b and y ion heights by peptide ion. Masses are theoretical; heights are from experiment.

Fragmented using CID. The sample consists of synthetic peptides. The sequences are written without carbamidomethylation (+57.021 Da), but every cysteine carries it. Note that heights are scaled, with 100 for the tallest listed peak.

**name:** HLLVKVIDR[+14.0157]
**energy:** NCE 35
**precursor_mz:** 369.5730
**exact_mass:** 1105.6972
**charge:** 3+
> 189.13	32 [y1]
> 251.15	25 [b2]
> 258.66	39 [y4^2]
> 296.20	3 [b5^2]
> 304.16	42 [y2]
> 322.71	11 [y5^2]
> 345.74	75 [b6^2]
> 364.23	82 [b3]
> 402.28	7 [b7^2]
> 417.25	100 [y3]
> 428.78	33 [y7^2]
> 459.79	30 [b8^2]
> 463.30	56 [b4]
> 485.33	33 [y8^2]
> 516.31	56 [y4]
> 591.40	27 [b5]
> 644.41	3 [y5]

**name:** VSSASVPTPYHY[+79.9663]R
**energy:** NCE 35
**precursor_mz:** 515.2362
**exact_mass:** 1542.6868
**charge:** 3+
> 175.12	2 [y1]
> 187.11	11 [b2]
> 274.14	1 [b3]
> 345.18	6 [b4]
> 359.64	1 [y4^2]
> 408.17	8 [y5^2]
> 432.21	5 [b5]
> 458.69	4 [y6^2]
> 507.22	41 [y7^2]
> 531.28	2 [b6]
> 556.75	11 [y8^2]
> 600.27	37 [y9^2]
> 635.78	15 [y10^2]
> 679.30	100 [y11^2]
> 718.27	1 [y4]
> 722.82	42 [y12^2]
> 729.38	2 [b8]
> 815.32	3 [y5]
> 1013.42	3 [y7]

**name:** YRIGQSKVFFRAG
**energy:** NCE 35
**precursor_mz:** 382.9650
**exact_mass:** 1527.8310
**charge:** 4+
> 147.08	3 [y2]
> 160.59	2 [b2^2]
> 217.13	1 [b3^2]
> 225.63	2 [y4^2]
> 245.64	8 [b4^2]
> 278.49	1 [b7^3]
> 299.16	7 [y5^2]
> 303.18	23 [y3]
> 304.51	5 [y8^3]
> 309.67	13 [b5^2]
> 320.17	21 [b2]
> 347.19	7 [y9^3]
> 348.70	6 [y6^2]
> 353.19	2 [b6^2]
> 360.54	17 [b9^3]
> 366.20	8 [y10^3]
> 403.90	9 [y11^3]
> 409.56	1 [b10^3]
> 412.74	4 [y7^2]
> 417.24	5 [b7^2]
> 433.26	10 [b3]
> 450.25	80 [y4]
> 456.26	100 [y8^2]
> 461.59	9 [b11^3]
> 466.77	11 [b8^2]
> 485.27	3 [b12^3]
> 490.28	8 [b4]
> 520.29	35 [y9^2]
> 540.30	29 [b9^2]
> 548.80	27 [y10^2]
> 597.31	17 [y5]
> 605.34	5 [y11^2]
> 618.34	2 [b5]
> 696.38	6 [y6]

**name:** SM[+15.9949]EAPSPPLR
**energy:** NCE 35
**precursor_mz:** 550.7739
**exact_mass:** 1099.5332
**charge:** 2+
> 235.07	15 [b2]
> 364.12	8 [b3]
> 385.26	1 [y3]
> 435.15	54 [b4]
> 482.31	14 [y4]
> 507.26	1 [y9^2]
> 532.21	2 [b5]
> 569.34	3 [y5]
> 619.24	7 [b6]
> 666.39	100 [y6]
> 737.43	12 [y7]
> 866.47	19 [y8]
> 926.43	2 [b9]

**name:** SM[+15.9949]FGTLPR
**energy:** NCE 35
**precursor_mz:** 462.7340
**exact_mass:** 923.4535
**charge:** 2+
> 175.12	3 [y1]
> 235.07	42 [b2]
> 272.17	25 [y2]
> 345.70	2 [y6^2]
> 382.14	18 [b3]
> 385.26	14 [y3]
> 419.22	6 [y7^2]
> 439.16	4 [b4]
> 486.30	10 [y4]
> 540.21	5 [b5]
> 543.32	42 [y5]
> 653.30	7 [b6]
> 690.39	100 [y6]

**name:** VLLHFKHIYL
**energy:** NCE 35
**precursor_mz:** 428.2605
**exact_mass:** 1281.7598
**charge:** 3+
> 132.10	5 [y1]
> 213.16	13 [b2]
> 295.17	9 [y2]
> 326.24	2 [b3]
> 337.21	2 [y5^2]
> 369.74	3 [b6^2]
> 408.25	1 [y3]
> 410.74	18 [y6^2]
> 438.27	1 [b7^2]
> 463.30	1 [b4]
> 479.27	9 [y7^2]
> 494.81	12 [b8^2]
> 535.81	100 [y8^2]
> 576.34	36 [b9^2]
> 592.35	47 [y9^2]
> 610.37	2 [b5]
> 673.40	1 [y5]
> 820.47	4 [y6]

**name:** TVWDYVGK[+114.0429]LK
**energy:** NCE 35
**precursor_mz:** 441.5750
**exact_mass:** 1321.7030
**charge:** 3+
> 201.12	11 [b2]
> 251.67	1 [y3^2]
> 260.20	2 [y2]
> 280.18	6 [y4^2]
> 329.72	4 [y5^2]
> 411.25	4 [y6^2]
> 468.76	1 [y7^2]
> 502.33	3 [y3]
> 532.26	1 [b8^2]
> 559.36	25 [y4]
> 561.80	100 [y8^2]
> 588.81	1 [b9^2]
> 658.42	2 [y5]
> 665.29	13 [b5]
> 764.36	1 [b6]

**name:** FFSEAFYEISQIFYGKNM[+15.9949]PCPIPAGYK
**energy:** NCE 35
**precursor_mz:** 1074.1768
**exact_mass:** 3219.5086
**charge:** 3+
> 367.20	2 [y3]
> 382.18	2 [b3]
> 438.23	1 [y4]
> 453.23	2 [y8^2]
> 501.76	5 [y9^2]
> 511.22	2 [b4]
> 535.29	25 [y5]
> 575.28	2 [y10^2]
> 582.26	4 [b5]
> 632.30	3 [y11^2]
> 648.37	2 [y6]
> 696.34	7 [y12^2]
> 724.85	30 [y13^2]
> 729.32	6 [b6]
> 745.42	8 [y7]
> 806.39	26 [y14^2]
> 879.92	41 [y15^2]
> 892.39	5 [b7]
> 905.45	4 [y8]
> 936.46	23 [y16^2]
> 979.47	3 [b16^2]
> 1000.49	23 [y17^2]
> 1002.51	35 [y9]
> 1021.43	8 [b8]
> 1036.49	9 [b17^2]
> 1044.01	25 [y18^2]
> 1100.55	33 [y19^2]
> 1110.01	6 [b18^2]
> 1134.51	8 [b9]
> 1149.54	5 [y10]
> 1158.54	2 [b19^2]
> 1165.07	59 [y20^2]
> 1221.55	4 [b10]
> 1238.55	7 [b20^2]
> 1246.60	93 [y21^2]
> 1263.59	8 [y11]
> 1287.08	2 [b21^2]
> 1320.14	100 [y22^2]
> 1343.62	21 [b22^2]
> 1349.60	5 [b11]
> 1355.66	47 [y23^2]
> 1391.68	3 [y12]
> 1420.18	6 [y24^2]
> 1427.67	3 [b24^2]
> 1448.70	2 [y13]
> 1456.18	7 [b25^2]
> 1462.69	8 [b12]
> 1463.69	89 [y25^2]
> 1537.23	1 [y26^2]
> 1537.71	7 [b26^2]
> 1609.76	4 [b13]
> 1611.77	3 [y14]
> 1772.82	4 [b14]
> 1829.84	1 [b15]